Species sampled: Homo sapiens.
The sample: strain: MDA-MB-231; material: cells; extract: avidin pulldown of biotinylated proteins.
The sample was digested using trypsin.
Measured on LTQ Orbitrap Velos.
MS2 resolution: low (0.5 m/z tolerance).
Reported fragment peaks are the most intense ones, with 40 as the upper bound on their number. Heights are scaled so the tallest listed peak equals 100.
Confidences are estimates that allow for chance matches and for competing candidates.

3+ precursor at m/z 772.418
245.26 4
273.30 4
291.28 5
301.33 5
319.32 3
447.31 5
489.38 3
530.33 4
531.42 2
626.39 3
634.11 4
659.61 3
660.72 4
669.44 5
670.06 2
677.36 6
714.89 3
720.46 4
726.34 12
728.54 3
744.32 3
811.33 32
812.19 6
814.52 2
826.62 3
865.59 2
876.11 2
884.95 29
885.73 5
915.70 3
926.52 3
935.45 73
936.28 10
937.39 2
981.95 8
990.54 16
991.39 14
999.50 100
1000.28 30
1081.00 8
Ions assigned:
mz,ion
489.38,y4
245.26,y4 2+
626.39,y5
826.62,y7
634.11,y11 2+
669.44,y12 2+
726.34,y13 2+
811.33,y15 2+
884.95,y16 2+
935.45,y17 2+
999.50,y18 2+
319.32,b2
447.31,b3
865.59,b7
530.33,b4-H2O
677.36,b5-H2O
291.28,a2
990.54,y18-NH3 2+ or y18-H2O 2+
Assignment: [Acetyl]-IYQTFVALAAQLQSIHENVK
Match probability: 0.80
Also possible: something else (confidence 0.20)
Precursor neutral mass: 2314.232 Da